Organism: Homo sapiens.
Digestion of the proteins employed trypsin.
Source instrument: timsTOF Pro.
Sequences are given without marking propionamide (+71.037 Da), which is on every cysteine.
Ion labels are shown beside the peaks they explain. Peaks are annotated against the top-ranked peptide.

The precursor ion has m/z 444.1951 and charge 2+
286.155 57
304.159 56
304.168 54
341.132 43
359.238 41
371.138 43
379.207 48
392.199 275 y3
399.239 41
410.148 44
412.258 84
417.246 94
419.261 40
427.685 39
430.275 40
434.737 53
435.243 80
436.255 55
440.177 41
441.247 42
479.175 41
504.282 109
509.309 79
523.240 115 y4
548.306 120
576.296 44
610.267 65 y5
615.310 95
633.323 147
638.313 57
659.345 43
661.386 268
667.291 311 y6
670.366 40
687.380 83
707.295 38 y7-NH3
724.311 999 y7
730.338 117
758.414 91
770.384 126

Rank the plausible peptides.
{"YGGSMCAK": "secure, 99%"}

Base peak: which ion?
Peak at m/z 724.311, assigned y7: the last 7 residues (GGSMCAK), charge 1+.

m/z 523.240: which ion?
Ion: y4. m/z: 523.240. Corresponds to the last 4 residues (MCAK), charge 1+.